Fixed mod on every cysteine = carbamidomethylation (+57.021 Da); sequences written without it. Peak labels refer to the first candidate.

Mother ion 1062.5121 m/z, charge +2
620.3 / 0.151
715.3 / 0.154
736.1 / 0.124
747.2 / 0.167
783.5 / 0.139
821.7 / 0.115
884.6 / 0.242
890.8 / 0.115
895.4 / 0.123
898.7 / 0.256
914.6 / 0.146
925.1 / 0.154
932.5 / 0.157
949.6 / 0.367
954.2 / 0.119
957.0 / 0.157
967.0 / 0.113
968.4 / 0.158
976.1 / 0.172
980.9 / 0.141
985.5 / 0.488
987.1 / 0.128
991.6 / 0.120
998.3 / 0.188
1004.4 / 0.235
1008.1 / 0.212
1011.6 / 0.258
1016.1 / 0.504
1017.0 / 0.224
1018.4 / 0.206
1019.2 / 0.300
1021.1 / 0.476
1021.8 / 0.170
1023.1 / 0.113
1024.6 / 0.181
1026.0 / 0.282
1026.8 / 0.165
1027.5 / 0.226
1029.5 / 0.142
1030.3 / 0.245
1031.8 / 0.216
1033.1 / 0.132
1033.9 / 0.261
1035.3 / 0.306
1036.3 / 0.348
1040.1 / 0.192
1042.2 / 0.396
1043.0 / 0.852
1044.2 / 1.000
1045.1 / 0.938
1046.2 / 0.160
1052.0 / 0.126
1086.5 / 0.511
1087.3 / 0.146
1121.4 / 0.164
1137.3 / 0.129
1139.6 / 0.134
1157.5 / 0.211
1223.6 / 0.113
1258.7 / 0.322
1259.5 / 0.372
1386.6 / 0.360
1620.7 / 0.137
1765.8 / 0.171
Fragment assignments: 620.3 y5; 783.5 y6 +M(+31.99); 985.5 y8 +TT; 1086.5 y9 +T; 1157.5 y10 +A; 1258.7 y11 +T; 1386.6 y12 +Q; 1620.7 y14 +SF; 998.3 y17(2+) +NLF; 1139.6 b10; 968.4 y8-NH3; 949.6 b8-H2O; 1121.4 b10-H2O; 1223.6 b11-NH3; 884.6 y15(2+) or y7; 1087.3 y9 M+1
Best match: ENLFSFQTATTTM(+31.99)QAVFR - fairly high
Mass error: +4.8 ppm
Matched intensity: 24%
Bond coverage: 9 of 17
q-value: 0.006
Source protein: Isoform 2 of NMDA receptor synaptonuclear signaling and neuronal migration factor (NSMF, Q6X4W1-2)
Protein's organism: Homo sapiens

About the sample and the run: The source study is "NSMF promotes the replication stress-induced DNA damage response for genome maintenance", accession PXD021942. The sample is from Homo sapiens. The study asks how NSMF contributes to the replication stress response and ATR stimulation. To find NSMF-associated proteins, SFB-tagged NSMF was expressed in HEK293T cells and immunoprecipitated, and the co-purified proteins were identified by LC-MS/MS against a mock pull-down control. The sample: strain: HEK293T; material: cell lysate; extract: FLAG-M2 immunoprecipitation, in-gel digest. Protease used: trypsin. Spectra were recorded on Orbitrap Fusion Lumos using CID fragmentation. Fragment m/z values are accurate only to about 0.5.